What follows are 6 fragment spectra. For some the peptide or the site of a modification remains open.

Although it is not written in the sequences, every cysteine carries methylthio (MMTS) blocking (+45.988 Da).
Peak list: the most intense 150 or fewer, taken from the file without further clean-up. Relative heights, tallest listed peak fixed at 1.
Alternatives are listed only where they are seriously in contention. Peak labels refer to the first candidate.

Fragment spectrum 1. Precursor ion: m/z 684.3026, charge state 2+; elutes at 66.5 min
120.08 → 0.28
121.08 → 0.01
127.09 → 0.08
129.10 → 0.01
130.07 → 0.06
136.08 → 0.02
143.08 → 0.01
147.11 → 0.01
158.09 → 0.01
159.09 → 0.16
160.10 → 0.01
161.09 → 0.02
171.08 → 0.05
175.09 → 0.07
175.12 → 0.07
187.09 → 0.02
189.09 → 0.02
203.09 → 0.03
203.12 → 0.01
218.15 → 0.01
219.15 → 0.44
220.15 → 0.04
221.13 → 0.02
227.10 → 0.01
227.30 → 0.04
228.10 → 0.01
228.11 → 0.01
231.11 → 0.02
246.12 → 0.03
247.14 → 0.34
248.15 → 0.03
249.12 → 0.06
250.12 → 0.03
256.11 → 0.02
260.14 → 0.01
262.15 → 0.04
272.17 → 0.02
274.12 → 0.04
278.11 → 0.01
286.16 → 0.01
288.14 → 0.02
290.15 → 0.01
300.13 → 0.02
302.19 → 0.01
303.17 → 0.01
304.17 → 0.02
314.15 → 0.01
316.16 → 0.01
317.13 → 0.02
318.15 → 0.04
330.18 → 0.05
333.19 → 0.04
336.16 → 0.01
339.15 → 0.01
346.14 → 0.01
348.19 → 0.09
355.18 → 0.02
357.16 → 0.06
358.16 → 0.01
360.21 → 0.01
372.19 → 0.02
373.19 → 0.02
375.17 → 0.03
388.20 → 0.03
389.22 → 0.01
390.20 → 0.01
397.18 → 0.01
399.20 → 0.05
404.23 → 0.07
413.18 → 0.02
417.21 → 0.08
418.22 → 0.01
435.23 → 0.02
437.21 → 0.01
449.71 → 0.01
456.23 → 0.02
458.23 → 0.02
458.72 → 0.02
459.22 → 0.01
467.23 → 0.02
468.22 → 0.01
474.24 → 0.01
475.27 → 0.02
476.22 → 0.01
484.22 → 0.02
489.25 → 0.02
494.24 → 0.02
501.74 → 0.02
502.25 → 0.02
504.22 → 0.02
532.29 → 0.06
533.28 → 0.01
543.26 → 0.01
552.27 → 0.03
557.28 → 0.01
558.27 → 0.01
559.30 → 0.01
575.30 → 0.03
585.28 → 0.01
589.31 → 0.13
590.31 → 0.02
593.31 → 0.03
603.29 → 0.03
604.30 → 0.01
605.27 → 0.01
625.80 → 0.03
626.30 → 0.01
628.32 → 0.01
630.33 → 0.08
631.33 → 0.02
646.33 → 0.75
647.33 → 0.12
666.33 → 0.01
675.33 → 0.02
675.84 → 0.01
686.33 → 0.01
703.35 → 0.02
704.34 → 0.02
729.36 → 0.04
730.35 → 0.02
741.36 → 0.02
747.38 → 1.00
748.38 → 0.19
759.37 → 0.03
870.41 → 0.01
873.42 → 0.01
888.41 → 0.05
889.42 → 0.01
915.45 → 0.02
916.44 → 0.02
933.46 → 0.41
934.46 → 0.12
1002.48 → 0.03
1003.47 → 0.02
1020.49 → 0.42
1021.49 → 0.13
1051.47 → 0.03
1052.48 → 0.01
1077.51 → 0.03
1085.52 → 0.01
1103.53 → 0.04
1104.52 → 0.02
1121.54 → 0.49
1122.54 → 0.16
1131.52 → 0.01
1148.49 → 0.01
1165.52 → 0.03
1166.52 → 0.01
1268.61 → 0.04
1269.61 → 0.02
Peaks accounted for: 147.11 y1 +K; 218.15 y2 +A; 404.23 y3 +W; 630.33 y5 +PE; 759.37 y6 +E; 888.41 y7 +E; 1051.47 y8 +Y; 1165.52 y9 +N; 203.09 b2 +AM; 317.13 b3 +N; 129.10 y1-H2O; 741.36 y6-H2O; 870.41 y7-H2O; 1148.49 y9-NH3; 175.09 a2; 136.08 Y immonium; 159.09 W immonium; 160.10 W immonium M+1; 631.33 y5 M+1; 889.42 y7 M+1; 1052.48 y8 M+1; 1166.52 y9 M+1
Ranked matches:
1. AMNYEEPEWAK (confidence 90%)
Error: +3.1 ppm | Neutral mass: 1366.591 Da

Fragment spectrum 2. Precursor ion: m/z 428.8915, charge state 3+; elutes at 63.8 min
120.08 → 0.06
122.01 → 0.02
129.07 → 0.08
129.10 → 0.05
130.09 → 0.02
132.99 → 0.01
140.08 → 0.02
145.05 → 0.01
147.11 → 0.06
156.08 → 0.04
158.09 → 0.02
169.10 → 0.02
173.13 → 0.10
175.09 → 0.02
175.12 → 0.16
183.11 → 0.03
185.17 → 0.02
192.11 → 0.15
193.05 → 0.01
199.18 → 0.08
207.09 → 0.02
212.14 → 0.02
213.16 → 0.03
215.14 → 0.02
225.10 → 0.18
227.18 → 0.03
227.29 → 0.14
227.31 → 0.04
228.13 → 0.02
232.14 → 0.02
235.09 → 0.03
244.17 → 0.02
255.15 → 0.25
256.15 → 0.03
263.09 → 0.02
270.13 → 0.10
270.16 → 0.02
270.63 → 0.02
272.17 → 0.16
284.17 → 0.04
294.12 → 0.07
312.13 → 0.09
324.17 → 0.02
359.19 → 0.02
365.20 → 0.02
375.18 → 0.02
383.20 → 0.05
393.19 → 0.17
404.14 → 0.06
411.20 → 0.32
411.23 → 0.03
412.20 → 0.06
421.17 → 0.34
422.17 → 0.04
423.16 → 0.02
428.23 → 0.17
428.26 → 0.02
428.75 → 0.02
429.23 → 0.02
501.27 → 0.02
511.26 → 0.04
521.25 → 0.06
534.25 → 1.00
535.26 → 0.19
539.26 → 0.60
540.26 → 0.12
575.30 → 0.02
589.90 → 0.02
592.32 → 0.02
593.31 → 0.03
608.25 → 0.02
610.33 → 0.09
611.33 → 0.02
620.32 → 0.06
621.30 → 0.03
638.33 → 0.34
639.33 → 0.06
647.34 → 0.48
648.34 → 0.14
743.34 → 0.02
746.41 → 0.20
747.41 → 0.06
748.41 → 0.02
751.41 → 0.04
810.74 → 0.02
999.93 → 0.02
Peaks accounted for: 175.12 y1 +R; 272.17 y2 +P; 421.17 y3 +C; 534.25 y4 +L; 647.34 y5 +L; 324.17 y5^2; 746.41 y6 +V; 225.10 b2 +HS; 312.13 b3 +S; 411.20 b4 +V; 539.26 b5 +Q; 270.13 b5^2; 638.33 b6 +V; 751.41 b7 +L; 158.09 y1-NH3; 255.15 y2-NH3; 404.14 y3-NH3; 365.20 y6-NH3^2; 207.09 b2-H2O; 294.12 b3-H2O; 393.19 b4-H2O; 521.25 b5-H2O; 620.32 b6-H2O; 621.30 b6-NH3; 383.20 a4; 511.26 a5; 610.33 a6; 185.17 int VL-CO; 199.18 int LL-CO; 213.16 int VL; 227.18 int LL; 228.13 int VQ; 235.09 int LC-CO; 263.09 int LC; 256.15 y2-NH3 M+1; 270.63 b5^2 M+1; 412.20 b4 M+1; 422.17 y3 M+1; 535.26 y4 M+1; 540.26 b5 M+1; 611.33 a6 M+1; 639.33 b6 M+1; 648.34 y5 M+1; 747.41 y6 M+1; 748.41 y6 M+2
Ranked matches:
1. HSSVQVLLCPR (confidence 99%)
Error: +3.7 ppm | Neutral mass: 1283.653 Da

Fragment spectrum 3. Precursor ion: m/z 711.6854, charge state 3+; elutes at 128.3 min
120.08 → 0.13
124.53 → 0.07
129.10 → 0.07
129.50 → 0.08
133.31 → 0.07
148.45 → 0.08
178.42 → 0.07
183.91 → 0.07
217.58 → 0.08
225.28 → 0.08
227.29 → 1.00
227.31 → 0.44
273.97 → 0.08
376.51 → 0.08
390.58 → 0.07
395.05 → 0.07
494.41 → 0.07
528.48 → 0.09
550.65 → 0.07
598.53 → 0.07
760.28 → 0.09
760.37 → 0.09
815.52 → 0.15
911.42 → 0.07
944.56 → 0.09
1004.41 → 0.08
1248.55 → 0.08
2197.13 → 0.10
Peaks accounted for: 815.52 y7; 944.56 y8 +E; 1004.41 b8; 129.10 y1-H2O; 120.08 F immonium
Ranked matches:
1. YPFVNSCFNAESLEIILK (confidence 60%)
Neutral mass: 2132.034 Da

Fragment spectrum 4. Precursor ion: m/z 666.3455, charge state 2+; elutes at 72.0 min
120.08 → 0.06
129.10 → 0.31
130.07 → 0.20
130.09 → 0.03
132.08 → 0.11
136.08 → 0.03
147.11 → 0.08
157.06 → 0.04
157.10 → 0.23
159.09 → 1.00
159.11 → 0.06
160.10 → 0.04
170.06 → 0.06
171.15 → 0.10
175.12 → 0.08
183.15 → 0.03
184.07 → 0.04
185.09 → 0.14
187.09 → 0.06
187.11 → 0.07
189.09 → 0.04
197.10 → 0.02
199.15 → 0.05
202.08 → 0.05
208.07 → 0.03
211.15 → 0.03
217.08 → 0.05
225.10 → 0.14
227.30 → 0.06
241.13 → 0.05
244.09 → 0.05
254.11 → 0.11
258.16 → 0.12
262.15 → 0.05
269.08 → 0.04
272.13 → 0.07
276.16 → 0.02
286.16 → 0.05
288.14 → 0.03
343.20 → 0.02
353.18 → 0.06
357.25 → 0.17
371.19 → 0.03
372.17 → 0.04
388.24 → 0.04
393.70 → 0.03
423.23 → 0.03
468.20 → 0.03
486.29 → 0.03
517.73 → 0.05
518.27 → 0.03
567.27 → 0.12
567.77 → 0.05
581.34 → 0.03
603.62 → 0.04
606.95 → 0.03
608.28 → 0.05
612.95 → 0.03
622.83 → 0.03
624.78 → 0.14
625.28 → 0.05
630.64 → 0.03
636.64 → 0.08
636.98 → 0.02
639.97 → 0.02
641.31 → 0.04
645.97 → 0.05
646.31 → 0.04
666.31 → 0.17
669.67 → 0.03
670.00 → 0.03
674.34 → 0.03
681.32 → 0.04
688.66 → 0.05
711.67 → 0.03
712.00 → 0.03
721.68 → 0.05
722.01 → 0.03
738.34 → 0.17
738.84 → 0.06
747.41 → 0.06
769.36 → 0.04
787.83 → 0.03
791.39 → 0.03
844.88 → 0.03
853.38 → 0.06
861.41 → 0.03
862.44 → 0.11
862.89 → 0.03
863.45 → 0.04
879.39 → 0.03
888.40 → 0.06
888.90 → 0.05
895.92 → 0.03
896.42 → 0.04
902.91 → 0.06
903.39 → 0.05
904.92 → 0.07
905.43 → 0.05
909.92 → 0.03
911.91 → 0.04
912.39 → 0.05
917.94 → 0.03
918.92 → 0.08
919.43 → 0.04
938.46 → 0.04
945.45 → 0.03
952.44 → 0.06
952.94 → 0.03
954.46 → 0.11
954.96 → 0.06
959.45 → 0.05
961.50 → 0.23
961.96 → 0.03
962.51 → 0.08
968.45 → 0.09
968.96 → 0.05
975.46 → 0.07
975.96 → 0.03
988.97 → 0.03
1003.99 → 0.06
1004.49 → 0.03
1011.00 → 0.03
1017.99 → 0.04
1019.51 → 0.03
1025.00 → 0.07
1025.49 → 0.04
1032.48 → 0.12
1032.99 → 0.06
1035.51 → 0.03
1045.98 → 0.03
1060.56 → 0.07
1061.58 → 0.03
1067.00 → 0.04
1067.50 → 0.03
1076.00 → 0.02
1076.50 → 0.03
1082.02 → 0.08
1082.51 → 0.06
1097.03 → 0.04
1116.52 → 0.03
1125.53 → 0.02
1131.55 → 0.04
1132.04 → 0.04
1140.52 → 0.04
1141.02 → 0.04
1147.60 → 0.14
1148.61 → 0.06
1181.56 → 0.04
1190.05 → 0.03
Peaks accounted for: 147.11 y1 +K; 357.25 y3 +PI; 486.29 y4 +E; 747.41 y6 +NF; 961.50 y8 +VD; 1060.56 y9 +V; 1147.60 y10 +S; 622.83 y11^2 +P; 185.09 b2 +SP; 272.13 b3 +S; 371.19 b4 +V; 129.10 y1-H2O; 130.09 y1-NH3; 254.11 b3-H2O; 353.18 b4-H2O; 681.32 b7-H2O; 157.10 a2; 343.20 a4; 120.08 F immonium; 962.51 y8 M+1; 1061.58 y9 M+1; 1148.61 y10 M+1
Ranked matches:
1. SPSVVDNFEPIK (confidence 99%)
Error: -0.3 ppm | Neutral mass: 1330.676 Da

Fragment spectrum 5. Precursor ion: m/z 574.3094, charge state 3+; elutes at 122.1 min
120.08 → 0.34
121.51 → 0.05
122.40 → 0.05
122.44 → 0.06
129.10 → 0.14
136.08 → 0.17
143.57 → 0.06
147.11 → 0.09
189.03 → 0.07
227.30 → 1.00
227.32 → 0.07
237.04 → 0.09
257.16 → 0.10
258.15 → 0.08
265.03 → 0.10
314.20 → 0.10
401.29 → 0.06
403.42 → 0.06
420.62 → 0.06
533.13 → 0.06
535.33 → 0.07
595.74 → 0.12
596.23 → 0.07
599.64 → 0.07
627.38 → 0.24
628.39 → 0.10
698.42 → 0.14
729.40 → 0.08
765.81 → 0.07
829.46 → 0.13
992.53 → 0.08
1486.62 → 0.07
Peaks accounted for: 401.29 y3 +ILR; 627.38 y5 +PE; 314.20 y5^2; 698.42 y6 +A; 829.46 y7 +M; 992.53 y8 +Y; 729.40 b7; 258.15 int VGT; 136.08 Y immonium; 628.39 y5 M+1
Ranked matches:
1. NMVGTLIYMAPEILR (confidence 90%)
Error: +0.7 ppm | Neutral mass: 1719.906 Da

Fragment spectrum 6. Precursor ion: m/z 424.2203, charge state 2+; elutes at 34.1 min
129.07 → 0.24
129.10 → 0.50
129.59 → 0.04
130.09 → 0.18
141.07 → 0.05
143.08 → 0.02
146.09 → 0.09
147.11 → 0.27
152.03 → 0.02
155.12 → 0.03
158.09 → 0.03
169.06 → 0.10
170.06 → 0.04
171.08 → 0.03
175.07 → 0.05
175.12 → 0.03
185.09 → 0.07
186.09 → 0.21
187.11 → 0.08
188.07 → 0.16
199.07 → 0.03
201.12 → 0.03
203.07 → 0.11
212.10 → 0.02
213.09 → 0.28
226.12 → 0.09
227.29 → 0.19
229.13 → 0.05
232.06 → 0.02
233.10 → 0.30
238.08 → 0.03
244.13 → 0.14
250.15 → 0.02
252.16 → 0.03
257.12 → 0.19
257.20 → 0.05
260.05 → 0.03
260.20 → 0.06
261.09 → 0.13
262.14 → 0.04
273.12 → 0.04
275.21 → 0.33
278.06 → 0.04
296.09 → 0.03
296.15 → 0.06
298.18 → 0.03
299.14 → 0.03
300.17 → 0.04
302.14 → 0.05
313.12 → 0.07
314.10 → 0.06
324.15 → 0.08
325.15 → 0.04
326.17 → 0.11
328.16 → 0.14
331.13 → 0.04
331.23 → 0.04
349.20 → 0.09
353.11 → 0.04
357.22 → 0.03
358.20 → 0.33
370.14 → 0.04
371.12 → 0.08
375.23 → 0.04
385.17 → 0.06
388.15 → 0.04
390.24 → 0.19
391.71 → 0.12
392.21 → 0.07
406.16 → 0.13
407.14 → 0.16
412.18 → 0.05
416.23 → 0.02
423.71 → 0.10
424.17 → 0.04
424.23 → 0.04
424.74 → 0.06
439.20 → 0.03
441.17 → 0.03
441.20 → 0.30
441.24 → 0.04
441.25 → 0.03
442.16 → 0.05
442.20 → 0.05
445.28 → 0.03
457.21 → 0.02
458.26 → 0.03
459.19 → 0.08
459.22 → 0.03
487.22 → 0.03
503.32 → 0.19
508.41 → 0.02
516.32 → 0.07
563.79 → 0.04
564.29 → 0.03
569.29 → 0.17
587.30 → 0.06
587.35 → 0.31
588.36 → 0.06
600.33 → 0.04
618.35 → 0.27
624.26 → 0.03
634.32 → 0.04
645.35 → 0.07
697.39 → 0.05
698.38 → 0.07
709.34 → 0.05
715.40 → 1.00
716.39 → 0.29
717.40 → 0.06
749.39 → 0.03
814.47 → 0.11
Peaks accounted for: 147.11 y1 +K; 260.20 y2 +L; 331.23 y3 +A; 445.28 y4 +N; 516.32 y5 +A; 587.35 y6 +A; 716.39 y7 +E; 261.09 b2 +ME; 129.10 y1-H2O; 130.09 y1-NH3; 250.15 y5-NH3^2; 698.38 y7-H2O; 233.10 a2; 588.36 y6 M+1; 717.40 y7 M+1
Ranked matches:
1. MEAANALK (confidence 99%)
Error: -1.1 ppm | Neutral mass: 846.426 Da

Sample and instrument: The sample is from Arabidopsis thaliana. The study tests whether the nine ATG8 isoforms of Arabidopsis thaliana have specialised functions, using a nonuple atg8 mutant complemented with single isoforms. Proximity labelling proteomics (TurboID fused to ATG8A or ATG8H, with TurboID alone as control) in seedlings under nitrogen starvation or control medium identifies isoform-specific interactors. The sample: strain: Col-0; material: seedlings, 7-day-old; extract: streptavidin pull-down of biotinylated proteins, on-bead trypsin digest. The sample was digested using trypsin. Fragmentation: HCD; instrument: Orbitrap Exploris 480.